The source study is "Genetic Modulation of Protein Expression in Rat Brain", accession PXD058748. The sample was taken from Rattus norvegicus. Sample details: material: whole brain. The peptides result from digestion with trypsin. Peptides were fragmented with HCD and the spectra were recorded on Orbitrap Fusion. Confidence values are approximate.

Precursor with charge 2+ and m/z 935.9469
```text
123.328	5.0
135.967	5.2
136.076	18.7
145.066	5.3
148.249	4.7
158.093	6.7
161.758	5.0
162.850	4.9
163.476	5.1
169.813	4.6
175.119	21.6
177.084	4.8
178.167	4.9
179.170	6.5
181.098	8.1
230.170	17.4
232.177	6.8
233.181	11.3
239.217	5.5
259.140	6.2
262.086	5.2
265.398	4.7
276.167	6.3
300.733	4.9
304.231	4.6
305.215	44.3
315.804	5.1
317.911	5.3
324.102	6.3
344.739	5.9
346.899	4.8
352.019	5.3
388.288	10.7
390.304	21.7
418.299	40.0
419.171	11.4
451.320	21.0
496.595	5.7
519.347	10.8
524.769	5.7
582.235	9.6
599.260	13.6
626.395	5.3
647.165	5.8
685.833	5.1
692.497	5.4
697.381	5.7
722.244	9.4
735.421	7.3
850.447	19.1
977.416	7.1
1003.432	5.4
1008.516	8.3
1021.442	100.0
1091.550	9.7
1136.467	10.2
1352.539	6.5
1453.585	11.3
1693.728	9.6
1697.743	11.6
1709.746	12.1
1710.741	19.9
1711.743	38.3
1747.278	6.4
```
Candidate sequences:
#1 [TMTpro]-LTSEDSATYYC[Carbamidomethyl]TR (prob. 99%)
Chemical formula: C73[13C]7H124N18[15N]2O29S; Calculated mass: 1869.8739 Da; Explained intensity: 55%; Protein match: Ig-like domain-containing protein (A0ABK0LGP7); Residues: 86-98; Species: Rattus norvegicus; Order taken from the database: S3-E4, S6-A7, T8-Y9, Y10-C11
Fragment matches:
175.119: y(1)
276.167: y(2)
599.260: y(4)
1021.442: y(8)
1136.467: y(9)
1352.539: y(11)
1453.585: y(12)
418.299: b(1)
519.347: b(2)
735.421: b(4)
850.447: b(5)
1008.516: b(7)
158.093: y(1)-NH3
259.140: y(2)-NH3
419.171: y(3)-NH3
582.235: y(4)-NH3
1003.432: y(8)-H2O
1091.550: b(8)-H2O
390.304: a(1)
262.086: int C[Carbamidomethyl]T
324.102: int YC[Carbamidomethyl]
136.076: imm(Y)
305.215: cleaved tag